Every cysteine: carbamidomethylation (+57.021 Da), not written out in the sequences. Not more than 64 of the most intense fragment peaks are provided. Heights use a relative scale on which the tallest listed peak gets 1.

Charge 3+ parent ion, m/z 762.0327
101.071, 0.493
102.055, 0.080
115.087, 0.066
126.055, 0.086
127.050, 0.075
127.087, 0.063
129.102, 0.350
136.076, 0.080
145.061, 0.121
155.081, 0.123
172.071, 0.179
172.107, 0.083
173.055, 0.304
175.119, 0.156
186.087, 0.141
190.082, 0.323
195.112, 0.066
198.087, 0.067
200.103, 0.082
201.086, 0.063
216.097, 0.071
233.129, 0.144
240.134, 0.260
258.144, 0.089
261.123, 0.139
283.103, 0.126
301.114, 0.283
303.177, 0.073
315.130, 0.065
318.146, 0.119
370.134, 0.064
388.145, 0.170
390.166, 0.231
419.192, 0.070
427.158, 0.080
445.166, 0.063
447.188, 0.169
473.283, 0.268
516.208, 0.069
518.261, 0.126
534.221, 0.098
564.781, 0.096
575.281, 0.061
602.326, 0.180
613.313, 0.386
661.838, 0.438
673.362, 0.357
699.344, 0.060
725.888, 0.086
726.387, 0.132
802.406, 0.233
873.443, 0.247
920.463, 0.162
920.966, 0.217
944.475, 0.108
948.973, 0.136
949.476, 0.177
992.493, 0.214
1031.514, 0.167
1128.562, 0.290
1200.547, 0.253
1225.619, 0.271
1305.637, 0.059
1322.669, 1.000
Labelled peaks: y1 +R 175.12, y2 +Q 303.18, y4 +GL 473.28, y5 +E 602.33, y6 +A 673.36, y7 +E 802.41, y8 +A 873.44, y9 +A 944.48, y10 +S 1031.51, y11 +P 1128.56, y11^2 564.78, y12 +P 1225.62, y12^2 613.31, y13 +P 1322.67, y13^2 661.84, y14^2 +K 725.89, y17^2 +PYE 920.46, y18^2 +G 948.97, y19^2 +S 992.49, b2 +DG 173.06, b3 +Q 301.11, b4 +S 388.15, b5 +G 445.17, y13-NH3 1305.64, b3-H2O 283.10, b4-H2O 370.13, b5-H2O 427.16, a2 145.06, int(GP-CO) 127.09, int(GP) 155.08, int(GQ) 186.09, int(PP) 195.11, int(QS-H2O) 198.09, int(AE) 201.09, int(QS) 216.10, int(PY-CO) 233.13, int(EK-H2O) 240.13, int(EK) 258.14, int(PY) 261.12, int(GPY) 318.15, int(PYE) 390.17, int(GPYE) 447.19, int(PYEK) 518.26, immonium Q 101.07, immonium E 102.06, immonium Y 136.08, y14^2 M+1 726.39, y17^2 M+1 920.97, y18^2 M+1 949.48
ID: DGQSGPYEKPPPSAAEAEGLQR
Estimated probability: 99%
Modifications: none | Theoretical neutral mass: 2283.0768 Da | Precursor mass error: -0.2 ppm | Matched intensity: 83% | Observed mass: 2283.076 Da | Termini: one end was not made by the enzyme

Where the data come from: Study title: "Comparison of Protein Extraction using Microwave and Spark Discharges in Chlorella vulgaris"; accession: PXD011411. The sample under study is from Chlorella vulgaris. Experimental condition: material: whole cells; treatment: spark discharge; extract: pellet; time: directly processed. Cleaved with trypsin. Acquired on Q Exactive with HCD.